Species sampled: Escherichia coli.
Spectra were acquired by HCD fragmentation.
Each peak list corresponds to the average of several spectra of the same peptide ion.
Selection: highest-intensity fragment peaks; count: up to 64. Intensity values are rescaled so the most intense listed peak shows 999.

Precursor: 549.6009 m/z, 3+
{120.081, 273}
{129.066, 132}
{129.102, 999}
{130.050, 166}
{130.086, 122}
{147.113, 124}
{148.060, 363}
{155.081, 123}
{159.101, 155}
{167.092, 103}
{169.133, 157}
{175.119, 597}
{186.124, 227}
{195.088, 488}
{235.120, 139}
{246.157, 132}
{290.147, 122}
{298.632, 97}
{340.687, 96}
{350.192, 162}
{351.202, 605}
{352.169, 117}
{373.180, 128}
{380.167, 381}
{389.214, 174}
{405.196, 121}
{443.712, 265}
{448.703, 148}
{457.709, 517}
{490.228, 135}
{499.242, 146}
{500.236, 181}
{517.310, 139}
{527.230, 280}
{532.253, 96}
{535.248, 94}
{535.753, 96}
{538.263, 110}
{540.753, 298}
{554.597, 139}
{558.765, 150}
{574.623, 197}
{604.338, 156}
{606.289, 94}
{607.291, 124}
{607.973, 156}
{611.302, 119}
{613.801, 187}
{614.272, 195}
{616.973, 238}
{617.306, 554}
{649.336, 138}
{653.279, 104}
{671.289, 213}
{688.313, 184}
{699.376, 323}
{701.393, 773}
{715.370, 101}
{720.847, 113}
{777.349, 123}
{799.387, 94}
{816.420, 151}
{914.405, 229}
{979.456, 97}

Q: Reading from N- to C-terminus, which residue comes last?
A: Arginine, R.

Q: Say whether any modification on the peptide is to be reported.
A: Yes. Modification(s): dioxidation on K9.

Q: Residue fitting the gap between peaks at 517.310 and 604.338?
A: Gap of 87.028 observed, consistent with residue mass 87.032 for serine (S).

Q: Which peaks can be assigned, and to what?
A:
- y1, 175.119
- y2, 290.147
- y3, 389.214
- y4, 517.310
- y5, 604.338
- y6, 701.393
- y6^2+, 351.202
- y7, 816.420
- b2, 195.088
- b5, 380.167
- b6, 527.230
- b7, 614.272
- b8, 671.289
- y7-17, 799.387
- b7-18^2+, 298.632
- b8-18, 653.279
- a2, 167.092
- a5, 352.169
- a6, 499.242
- imm. F, 120.081

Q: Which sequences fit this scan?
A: HGGGAFSGK[Dioxidation]DPSKVDR (99%)

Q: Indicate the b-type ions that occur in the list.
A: b2, b5, b6, b7 and b8.

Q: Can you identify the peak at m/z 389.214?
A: m/z 389.214, ion y3, the last 3 residues (VDR), charge 1+.

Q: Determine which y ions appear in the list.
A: y1, y2, y3, y4, y5, y6 and y7.

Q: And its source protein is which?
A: S-adenosylmethionine synthase (metK, P0A817), residues 258 to 273.